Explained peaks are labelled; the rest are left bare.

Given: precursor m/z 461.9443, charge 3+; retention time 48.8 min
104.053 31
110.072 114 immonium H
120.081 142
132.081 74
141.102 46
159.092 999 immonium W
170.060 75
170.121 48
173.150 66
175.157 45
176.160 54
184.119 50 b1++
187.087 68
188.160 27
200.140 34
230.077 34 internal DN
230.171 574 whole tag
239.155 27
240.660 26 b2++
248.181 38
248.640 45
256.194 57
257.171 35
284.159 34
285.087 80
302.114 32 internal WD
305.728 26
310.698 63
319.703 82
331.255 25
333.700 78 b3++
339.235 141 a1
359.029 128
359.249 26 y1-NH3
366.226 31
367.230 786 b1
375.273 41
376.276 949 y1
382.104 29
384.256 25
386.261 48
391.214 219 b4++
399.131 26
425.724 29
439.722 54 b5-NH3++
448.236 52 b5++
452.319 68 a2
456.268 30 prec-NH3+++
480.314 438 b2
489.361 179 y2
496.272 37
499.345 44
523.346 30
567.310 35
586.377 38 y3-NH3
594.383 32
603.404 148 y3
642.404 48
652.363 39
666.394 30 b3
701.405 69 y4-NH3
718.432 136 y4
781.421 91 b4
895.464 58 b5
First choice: [TMT6plex]-HLWDNIK[TMT6plex], very strong
Modifications: a TMT 6/10/11-plex tag on the N-terminus and a TMT 6/10/11-plex tag on K7 | Calculated monoisotopic mass: 1382.8076 Da | Precursor error: +2.5 ppm | Bond coverage: 6 of 6 | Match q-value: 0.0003

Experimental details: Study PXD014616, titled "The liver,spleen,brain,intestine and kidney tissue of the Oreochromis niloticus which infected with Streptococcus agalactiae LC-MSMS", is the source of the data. Sampled organism(s): Oreochromis niloticus niloticus. The sample: fraction: 5. Enzyme: trypsin. Fragmentation: HCD; instrument: Q Exactive.